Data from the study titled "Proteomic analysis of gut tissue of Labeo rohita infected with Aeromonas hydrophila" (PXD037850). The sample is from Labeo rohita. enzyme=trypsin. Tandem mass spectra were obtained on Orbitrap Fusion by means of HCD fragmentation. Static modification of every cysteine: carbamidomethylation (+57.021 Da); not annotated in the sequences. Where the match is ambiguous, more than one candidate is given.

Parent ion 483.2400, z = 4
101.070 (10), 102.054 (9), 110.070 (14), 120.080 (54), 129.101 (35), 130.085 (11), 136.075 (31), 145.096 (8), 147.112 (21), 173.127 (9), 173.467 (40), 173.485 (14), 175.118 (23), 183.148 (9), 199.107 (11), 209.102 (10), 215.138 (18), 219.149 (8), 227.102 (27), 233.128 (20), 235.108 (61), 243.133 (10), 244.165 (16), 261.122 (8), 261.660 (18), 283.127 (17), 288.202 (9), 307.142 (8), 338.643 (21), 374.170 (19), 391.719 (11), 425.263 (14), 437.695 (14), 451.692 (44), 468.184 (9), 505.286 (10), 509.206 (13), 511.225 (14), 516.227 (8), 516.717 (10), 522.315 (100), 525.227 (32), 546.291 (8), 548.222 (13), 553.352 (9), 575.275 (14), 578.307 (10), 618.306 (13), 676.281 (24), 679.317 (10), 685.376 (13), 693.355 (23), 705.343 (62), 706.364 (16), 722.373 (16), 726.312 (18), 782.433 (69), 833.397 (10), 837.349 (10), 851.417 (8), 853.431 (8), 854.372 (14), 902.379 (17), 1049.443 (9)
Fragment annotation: y1 +R = 175.118, y2 +L = 288.202, y3 +H = 425.263, y4 +P = 522.315, y4^2+ = 261.660, y5 +Y = 685.376, y6 +P = 782.433, y6^2+ = 391.719, b2 +AH = 209.102, b5 +SHD = 548.222, b6 +Q = 676.281, b6^2+ = 338.643, b8 +PE = 902.379, b8^2+ = 451.692, b9 +F = 1049.443, b9^2+ = 525.227, y4-NH3 = 505.286, b9-H2O^2+ = 516.227, b9-NH3^2+ = 516.717, internal PE-CO = 199.107, internal PE = 227.102, internal PY-CO = 233.128, internal PY = 261.122, internal PEF = 374.170, internal SHDQ = 468.184, immonium Q = 101.070, immonium E = 102.054, immonium H = 110.070, immonium F = 120.080, immonium Y = 136.075
First choice: AHSHDQPEFVPYPHLR, near certain
Elemental formula: C88H124N26O24
Theoretical neutral mass: 1928.9282 Da
Share of listed intensity explained: 54%
Backbone bonds with an ion: 11 of 15